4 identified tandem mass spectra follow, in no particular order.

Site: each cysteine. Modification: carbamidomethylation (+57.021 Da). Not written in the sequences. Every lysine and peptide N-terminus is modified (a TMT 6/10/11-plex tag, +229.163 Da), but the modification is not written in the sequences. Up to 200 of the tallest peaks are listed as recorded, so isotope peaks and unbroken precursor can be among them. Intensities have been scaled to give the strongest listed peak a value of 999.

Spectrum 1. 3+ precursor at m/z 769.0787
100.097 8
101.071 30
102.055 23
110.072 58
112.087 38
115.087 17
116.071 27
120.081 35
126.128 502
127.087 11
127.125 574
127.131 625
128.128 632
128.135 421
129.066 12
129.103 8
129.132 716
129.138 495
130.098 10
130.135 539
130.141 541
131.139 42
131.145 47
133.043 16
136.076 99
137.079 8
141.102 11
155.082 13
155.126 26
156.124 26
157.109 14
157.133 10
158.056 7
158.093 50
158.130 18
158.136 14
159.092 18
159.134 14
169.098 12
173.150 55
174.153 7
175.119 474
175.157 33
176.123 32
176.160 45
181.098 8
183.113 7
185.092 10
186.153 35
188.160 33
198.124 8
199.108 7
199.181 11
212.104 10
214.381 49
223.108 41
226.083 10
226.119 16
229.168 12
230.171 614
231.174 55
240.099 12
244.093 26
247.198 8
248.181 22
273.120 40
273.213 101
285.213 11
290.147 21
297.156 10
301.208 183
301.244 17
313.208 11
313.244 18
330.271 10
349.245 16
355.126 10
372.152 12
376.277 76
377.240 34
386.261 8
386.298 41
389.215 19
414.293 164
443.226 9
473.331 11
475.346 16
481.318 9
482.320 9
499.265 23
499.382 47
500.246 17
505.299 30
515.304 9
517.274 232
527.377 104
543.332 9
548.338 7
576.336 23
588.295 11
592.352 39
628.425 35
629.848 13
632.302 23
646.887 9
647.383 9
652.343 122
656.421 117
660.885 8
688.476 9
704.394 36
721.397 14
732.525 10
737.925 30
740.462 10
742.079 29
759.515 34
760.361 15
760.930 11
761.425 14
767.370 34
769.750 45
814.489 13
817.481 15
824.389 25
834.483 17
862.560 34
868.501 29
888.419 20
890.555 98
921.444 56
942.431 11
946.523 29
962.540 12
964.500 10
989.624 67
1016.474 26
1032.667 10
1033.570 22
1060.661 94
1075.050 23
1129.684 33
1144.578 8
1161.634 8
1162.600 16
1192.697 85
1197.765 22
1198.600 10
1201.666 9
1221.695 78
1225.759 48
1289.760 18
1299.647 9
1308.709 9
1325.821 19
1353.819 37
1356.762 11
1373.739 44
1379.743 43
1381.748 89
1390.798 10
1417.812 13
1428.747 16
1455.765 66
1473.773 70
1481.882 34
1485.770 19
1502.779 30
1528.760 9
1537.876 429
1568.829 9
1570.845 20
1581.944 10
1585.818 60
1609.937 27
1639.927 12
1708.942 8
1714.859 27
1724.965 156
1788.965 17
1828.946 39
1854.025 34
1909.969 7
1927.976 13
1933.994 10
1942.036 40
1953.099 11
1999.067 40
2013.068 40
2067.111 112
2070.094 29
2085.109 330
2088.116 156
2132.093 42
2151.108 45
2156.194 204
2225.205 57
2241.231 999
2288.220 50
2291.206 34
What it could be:
1) ALIEM[Oxidation]EKQQQDQVDR (99%)
Modified residues: oxidation on M5 | Explained intensity: 60% | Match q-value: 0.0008
Fragment matches: imm Q = 101.071 | imm E = 102.055 | imm R-NH3 = 112.087 | reporter ion = 126.128 | reporter ion = 127.125 | reporter ion = 127.131 | reporter ion = 128.128 | reporter ion = 128.135 | reporter ion = 129.132 | reporter ion = 129.138 | reporter ion = 130.135 | reporter ion = 130.141 | reporter ion = 131.139 | reporter ion = 131.145 | y1-H2O = 157.109 | y1-NH3 = 158.093 | y1 = 175.119 | y1 isotope = 176.123 | intact tag = 230.171 | intact tag isotope = 231.174 | y2-NH3 = 273.120 | a1 = 273.213 | y2 = 290.147 | b1 = 301.208 | int(QQD) = 372.152 | a2 = 386.298 | y3 = 389.215 | b2 = 414.293 | y4-H2O = 499.265 | a3 = 499.382 | y4-NH3 = 500.246 | y4 = 517.274 | b3 = 527.377 | a4 = 628.425 | y5 = 632.302 | b4 = 656.421 | y6 = 760.361 | b6-CH4SO = 868.501 | y7 = 888.419 | y8 = 1016.474 | b7-CH4SO = 1225.759 | b7 = 1289.760 | b8-CH4SO = 1353.819 | y9 = 1373.739 | b8 = 1417.812 | b9-CH4SO = 1481.882 | y10 = 1502.779 | y11-CH4SO = 1585.818 | b10-CH4SO = 1609.937 | y12-CH4SO = 1714.859 | b11-CH4SO = 1724.965 | b11 = 1788.965 | b13-NH3 = 1999.067 | b14-CH4SO = 2067.111

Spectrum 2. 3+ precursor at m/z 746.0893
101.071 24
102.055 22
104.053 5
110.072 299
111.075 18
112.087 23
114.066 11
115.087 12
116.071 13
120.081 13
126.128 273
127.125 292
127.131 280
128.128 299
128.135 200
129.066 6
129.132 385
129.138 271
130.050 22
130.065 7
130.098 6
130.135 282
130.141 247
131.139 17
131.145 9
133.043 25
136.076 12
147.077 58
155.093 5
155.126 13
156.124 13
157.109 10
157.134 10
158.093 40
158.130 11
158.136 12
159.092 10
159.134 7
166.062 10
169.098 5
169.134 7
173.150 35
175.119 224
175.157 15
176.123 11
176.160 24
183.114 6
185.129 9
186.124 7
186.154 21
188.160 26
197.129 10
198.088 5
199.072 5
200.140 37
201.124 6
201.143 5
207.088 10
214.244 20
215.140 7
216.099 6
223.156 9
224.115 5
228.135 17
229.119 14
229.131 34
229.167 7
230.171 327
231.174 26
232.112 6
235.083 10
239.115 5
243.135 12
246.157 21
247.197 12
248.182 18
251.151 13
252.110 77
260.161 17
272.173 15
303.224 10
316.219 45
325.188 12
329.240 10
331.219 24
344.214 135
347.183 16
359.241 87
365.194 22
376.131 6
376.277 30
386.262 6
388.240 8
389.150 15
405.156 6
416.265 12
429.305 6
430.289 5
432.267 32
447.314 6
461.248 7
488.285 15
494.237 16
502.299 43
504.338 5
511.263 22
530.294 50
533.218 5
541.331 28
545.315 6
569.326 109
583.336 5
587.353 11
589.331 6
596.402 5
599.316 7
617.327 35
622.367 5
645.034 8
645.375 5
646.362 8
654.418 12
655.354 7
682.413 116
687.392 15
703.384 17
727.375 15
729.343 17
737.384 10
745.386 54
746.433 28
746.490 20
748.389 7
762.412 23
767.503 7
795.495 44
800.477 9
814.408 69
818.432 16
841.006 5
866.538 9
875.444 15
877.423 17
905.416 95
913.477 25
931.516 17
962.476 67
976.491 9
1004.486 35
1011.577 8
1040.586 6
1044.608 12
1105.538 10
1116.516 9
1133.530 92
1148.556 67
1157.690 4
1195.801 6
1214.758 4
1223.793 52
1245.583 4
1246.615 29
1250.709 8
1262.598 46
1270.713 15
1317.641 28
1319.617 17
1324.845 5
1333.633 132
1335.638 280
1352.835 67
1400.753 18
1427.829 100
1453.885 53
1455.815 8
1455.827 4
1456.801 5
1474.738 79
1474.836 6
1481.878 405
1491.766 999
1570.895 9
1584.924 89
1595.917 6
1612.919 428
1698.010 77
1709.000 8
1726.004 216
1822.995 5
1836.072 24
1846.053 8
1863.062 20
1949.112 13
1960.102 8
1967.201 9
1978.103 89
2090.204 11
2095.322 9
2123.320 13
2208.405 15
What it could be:
1) TTHLIAKEEMIHNLQ (99%)
Modified residues: only the fixed ones | Explained intensity: 54% | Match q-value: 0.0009
Fragment matches: imm Q = 101.071 | imm E = 102.055 | imm M = 104.053 | imm H = 110.072 | imm H isotope = 111.075 | reporter ion = 126.128 | reporter ion = 127.125 | reporter ion = 127.131 | reporter ion = 128.128 | reporter ion = 128.135 | y1-H2O = 129.066 | reporter ion = 129.132 | reporter ion = 129.138 | reporter ion = 130.135 | reporter ion = 130.141 | reporter ion = 131.139 | reporter ion = 131.145 | y1 = 147.077 | intact tag = 230.171 | intact tag isotope = 231.174 | y2-NH3 = 243.135 | y2 = 260.161 | a1 = 303.224 | b1 = 331.219 | int(IHN) = 365.194 | b2 = 432.267 | y4-NH3 = 494.237 | y4 = 511.263 | a3 = 541.331 | b3 = 569.326 | a4 = 654.418 | b4 = 682.413 | int(AKEE) = 687.392 | a5 = 767.503 | b5 = 795.495 | b6 = 866.538 | a7 = 1195.801 | b7 = 1223.793 | a8 = 1324.845 | b8 = 1352.835 | a9 = 1453.885 | b9 = 1481.878 | a10 = 1584.924 | b10 = 1612.919 | a11 = 1698.010 | b11 = 1726.004 | b12 = 1863.062 | b14 = 2090.204

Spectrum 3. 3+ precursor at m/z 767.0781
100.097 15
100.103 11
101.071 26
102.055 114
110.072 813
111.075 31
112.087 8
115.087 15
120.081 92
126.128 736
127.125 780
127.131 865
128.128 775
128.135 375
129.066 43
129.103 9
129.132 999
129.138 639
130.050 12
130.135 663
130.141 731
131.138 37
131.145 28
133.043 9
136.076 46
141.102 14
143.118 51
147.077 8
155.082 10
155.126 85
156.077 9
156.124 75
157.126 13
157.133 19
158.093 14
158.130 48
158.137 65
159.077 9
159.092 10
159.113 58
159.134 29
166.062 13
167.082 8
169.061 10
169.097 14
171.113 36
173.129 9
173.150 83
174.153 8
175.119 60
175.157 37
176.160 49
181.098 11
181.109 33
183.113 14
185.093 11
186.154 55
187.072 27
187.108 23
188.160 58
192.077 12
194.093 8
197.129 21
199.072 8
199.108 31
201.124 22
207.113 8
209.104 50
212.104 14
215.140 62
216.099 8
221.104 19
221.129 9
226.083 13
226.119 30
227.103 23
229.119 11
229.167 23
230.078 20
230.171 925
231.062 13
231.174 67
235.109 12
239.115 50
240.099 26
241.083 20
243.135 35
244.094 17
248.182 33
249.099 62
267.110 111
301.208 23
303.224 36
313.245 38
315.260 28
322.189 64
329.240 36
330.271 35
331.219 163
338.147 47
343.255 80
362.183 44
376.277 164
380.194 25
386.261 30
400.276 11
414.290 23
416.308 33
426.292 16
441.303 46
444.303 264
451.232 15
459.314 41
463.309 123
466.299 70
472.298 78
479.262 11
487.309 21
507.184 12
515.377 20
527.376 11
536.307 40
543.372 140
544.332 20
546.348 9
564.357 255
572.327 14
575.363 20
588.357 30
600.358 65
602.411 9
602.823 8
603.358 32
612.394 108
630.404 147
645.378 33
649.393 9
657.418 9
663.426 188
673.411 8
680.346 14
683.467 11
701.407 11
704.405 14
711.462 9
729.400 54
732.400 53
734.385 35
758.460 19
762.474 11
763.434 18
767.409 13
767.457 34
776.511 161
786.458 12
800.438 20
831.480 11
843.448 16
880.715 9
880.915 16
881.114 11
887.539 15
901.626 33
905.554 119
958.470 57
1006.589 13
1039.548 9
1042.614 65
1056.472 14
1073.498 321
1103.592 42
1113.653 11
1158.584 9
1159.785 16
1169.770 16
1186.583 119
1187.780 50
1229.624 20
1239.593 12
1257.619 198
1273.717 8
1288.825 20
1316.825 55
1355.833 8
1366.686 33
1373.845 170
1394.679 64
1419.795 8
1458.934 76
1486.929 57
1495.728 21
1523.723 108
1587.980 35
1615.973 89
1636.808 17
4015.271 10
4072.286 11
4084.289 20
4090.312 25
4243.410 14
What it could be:
1) LEQENDDLAHELVTSK (99%)
Modified residues: only the fixed ones | Explained intensity: 75% | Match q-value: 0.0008
Fragment matches: imm Q = 101.071 | imm E = 102.055 | imm H = 110.072 | imm H isotope = 111.075 | reporter ion = 126.128 | reporter ion = 127.125 | reporter ion = 127.131 | reporter ion = 128.128 | reporter ion = 128.135 | reporter ion = 129.132 | reporter ion = 129.138 | reporter ion = 130.135 | reporter ion = 130.141 | reporter ion = 131.138 | reporter ion = 131.145 | int(VT-CO) = 173.129 | int(AH-CO) = 181.109 | int(VT-H2O) = 183.113 | int(VT) = 201.124 | int(AH) = 209.104 | int(EL-CO) = 215.140 | int(EN-CO) = 216.099 | int(EN-H2O) = 226.083 | int(DL) = 229.119 | int(ND) = 230.078 | intact tag = 230.171 | int(DD) = 231.062 | intact tag isotope = 231.174 | int(HE-CO) = 239.115 | int(EL) = 243.135 | int(EN) = 244.094 | int(HE-H2O) = 249.099 | int(HE) = 267.110 | a1 = 315.260 | int(LAH) = 322.189 | int(AHE) = 338.147 | b1 = 343.255 | int(HEL-H2O) = 362.183 | y1 = 376.277 | int(HEL) = 380.194 | a2 = 444.303 | int(LAHE) = 451.232 | y2 = 463.309 | b2 = 472.298 | int(HELV) = 479.262 | y3-H2O = 546.348 | y3 = 564.357 | b3 = 600.358 | y4 = 663.426 | a4 = 701.407 | b4 = 729.400 | y5 = 776.511 | b5 = 843.448 | y6-H2O = 887.539 | y6 = 905.554 | b6 = 958.470 | y7 = 1042.614 | b7-NH3 = 1056.472 | b7 = 1073.498 | y8 = 1113.653 | a8 = 1158.584 | b8 = 1186.583 | a9 = 1229.624 | b9 = 1257.619 | a10 = 1366.686 | b10 = 1394.679 | a11 = 1495.728 | b11 = 1523.723 | b12 = 1636.808

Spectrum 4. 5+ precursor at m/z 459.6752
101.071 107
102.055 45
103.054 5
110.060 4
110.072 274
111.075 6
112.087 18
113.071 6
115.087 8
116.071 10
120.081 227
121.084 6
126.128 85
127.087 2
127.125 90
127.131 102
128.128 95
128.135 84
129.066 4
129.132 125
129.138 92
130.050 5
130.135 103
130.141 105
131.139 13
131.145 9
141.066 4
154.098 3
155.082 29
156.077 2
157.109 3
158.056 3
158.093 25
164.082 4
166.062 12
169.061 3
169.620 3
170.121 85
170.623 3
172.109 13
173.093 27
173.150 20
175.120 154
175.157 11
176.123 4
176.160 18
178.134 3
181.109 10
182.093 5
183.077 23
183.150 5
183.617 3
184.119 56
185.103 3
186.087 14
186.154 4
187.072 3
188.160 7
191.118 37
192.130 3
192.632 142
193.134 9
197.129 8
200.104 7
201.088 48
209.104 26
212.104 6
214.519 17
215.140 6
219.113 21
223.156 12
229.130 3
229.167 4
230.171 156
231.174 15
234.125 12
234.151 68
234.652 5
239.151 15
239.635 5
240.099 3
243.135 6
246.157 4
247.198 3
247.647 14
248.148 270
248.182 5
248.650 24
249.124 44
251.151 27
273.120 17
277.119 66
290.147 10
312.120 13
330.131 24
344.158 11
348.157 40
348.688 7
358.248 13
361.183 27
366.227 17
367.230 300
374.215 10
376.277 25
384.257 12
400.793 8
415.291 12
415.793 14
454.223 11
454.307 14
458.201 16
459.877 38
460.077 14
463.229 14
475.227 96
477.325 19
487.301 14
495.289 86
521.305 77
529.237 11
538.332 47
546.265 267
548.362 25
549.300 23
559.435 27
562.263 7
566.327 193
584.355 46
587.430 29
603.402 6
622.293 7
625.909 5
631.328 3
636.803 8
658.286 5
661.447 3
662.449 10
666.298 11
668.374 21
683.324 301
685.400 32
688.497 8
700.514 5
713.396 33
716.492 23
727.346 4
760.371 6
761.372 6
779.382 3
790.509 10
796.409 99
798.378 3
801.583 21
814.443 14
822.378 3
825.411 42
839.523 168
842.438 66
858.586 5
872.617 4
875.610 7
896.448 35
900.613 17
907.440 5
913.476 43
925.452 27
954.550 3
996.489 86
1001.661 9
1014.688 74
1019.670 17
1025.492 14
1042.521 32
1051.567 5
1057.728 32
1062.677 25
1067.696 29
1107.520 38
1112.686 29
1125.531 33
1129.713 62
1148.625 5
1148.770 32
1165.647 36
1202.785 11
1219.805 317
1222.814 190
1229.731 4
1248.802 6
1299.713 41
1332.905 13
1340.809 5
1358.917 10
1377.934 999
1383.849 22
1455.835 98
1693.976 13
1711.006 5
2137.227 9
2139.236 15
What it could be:
1) KLTGRDPNDVRPIQAR (90%)
Modified residues: only the fixed ones | Explained intensity: 24% | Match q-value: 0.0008
Fragment matches: imm Q = 101.071 | imm R-NH3 = 112.087 | reporter ion = 126.128 | reporter ion = 127.125 | reporter ion = 127.131 | reporter ion = 128.128 | reporter ion = 128.135 | reporter ion = 129.132 | reporter ion = 129.138 | reporter ion = 130.135 | reporter ion = 130.141 | reporter ion = 131.139 | reporter ion = 131.145 | y1-H2O = 157.109 | y1-NH3 = 158.093 | y1 = 175.120 | y1 isotope = 176.123 | y2-NH3 = 229.130 | intact tag = 230.171 | intact tag isotope = 231.174 | y2 = 246.157 | y3 = 374.215 | y4 = 487.301 | a1 = 559.435 | y5 = 584.355 | b1 = 587.430 | b2 = 700.514 | y7 = 839.523 | b4 = 858.586 | y8 = 954.550 | b5 = 1014.688 | y9-NH3 = 1051.567 | b6-NH3 = 1112.686 | b6 = 1129.713 | y10-NH3 = 1148.625 | y10 = 1165.647 | b8 = 1340.809 | b9 = 1455.835 | b11-NH3 = 1693.976 | b11 = 1711.006

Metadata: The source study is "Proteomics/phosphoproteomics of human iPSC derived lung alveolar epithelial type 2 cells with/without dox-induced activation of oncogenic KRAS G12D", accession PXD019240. The sample originates from Homo sapiens. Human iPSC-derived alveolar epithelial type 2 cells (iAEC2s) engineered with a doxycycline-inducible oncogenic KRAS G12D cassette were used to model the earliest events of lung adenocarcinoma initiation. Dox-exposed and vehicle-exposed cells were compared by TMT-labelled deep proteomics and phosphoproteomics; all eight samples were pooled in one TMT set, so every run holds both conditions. The sample was digested using trypsin. Recorded on Q Exactive HF-X. The peak lists were processed by MaxQuant, which moves fragments of known charge to their 1+ m/z.